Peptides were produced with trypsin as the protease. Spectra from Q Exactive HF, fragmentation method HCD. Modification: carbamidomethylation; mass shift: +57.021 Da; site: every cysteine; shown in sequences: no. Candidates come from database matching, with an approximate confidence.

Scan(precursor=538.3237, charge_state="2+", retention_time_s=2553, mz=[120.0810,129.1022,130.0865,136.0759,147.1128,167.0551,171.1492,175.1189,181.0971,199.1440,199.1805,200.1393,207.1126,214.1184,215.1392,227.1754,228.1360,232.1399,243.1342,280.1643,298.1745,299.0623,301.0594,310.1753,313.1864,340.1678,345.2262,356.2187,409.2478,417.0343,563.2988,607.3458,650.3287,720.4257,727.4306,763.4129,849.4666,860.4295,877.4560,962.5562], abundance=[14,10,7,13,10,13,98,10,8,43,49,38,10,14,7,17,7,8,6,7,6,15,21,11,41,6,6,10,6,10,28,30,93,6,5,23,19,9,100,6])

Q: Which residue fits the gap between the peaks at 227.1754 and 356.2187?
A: The spacing of 129.0433 matches glutamate (E), whose residue mass is 129.0426.

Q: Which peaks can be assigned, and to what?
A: y_1 = 147.1128 | y_2 = 310.1753 | y_3 = 409.2478 | y_5 = 607.3458 | y_6 = 720.4257 | y_7 = 849.4666 | y_8 = 962.5562 | b_2 = 227.1754 | b_3 = 356.2187 | y_1-H2O = 129.1022 | y_1-NH3 = 130.0865 | a_2 = 199.1805 | internal PTV-H2O = 280.1643 | internal PTV = 298.1745 | Imm-Y = 136.0759

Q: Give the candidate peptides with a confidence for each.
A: {"ILEIPTVYK": "99%"}
Probably co-isolated: VVNISSMLGR/2 at m/z 538.30, with y_1 = 175.1189 | b_2 = 199.1440 | y_2 = 232.1399 | b_3 = 313.1864 | y_3 = 345.2262 | y_5 = 563.2988 | y_6 = 650.3287 | y_7 = 763.4129 | y_8 = 877.4560